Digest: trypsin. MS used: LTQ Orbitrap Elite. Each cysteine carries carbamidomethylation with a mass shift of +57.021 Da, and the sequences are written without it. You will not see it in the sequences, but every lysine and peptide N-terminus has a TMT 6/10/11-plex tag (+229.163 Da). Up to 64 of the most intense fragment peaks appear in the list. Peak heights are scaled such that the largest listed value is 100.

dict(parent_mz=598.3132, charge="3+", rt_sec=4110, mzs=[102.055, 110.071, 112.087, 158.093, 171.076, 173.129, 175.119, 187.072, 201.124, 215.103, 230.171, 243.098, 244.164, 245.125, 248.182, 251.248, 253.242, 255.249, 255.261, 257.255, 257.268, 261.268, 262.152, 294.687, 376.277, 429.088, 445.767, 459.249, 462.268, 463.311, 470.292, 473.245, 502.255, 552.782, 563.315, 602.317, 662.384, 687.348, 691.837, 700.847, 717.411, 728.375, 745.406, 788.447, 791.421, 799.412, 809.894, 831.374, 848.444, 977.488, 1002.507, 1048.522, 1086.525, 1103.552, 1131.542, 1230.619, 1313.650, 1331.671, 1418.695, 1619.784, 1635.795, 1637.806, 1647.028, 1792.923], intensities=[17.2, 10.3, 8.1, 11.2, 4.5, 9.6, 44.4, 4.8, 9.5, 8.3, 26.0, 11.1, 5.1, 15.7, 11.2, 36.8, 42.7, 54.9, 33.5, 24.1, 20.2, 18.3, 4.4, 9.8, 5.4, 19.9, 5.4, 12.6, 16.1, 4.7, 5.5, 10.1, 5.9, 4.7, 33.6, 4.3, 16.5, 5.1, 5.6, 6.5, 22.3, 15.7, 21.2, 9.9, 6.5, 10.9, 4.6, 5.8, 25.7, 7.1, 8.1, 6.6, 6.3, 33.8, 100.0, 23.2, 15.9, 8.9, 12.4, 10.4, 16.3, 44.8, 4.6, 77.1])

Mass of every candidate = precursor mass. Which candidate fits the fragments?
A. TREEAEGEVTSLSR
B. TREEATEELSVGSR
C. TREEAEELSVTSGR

A = TREEAEGEVTSLSR. Matches among the b and y ions: 17 for A, 8 for B and 9 for C.

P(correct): 0.99
Peak identities:
- 175.119: y1
- 262.152: y2
- 462.268: y4
- 563.315: y5
- 662.384: y6
- 791.421: y7
- 848.444: y8
- 977.488: y9
- 1048.522: y10
- 244.164: b2(2+)
- 745.406: b4
- 473.245: b6(2+)
- 1002.507: b7
- 1131.542: b8
- 1230.619: b9
- 1331.671: b10
- 1418.695: b11
- 158.093: y1-NH3
- 245.125: y2-NH3
- 470.292: b2-NH3
- 728.375: b4-NH3
- 799.412: b5-NH3
- 1313.650: b10-H2O
- 700.847: b11-H2O(2+)
- 717.411: a4
- 1103.552: a8
- 1792.923: precursor
- 102.055: Imm-E
- 112.087: Imm-R-NH3
- 230.171: cleaved tag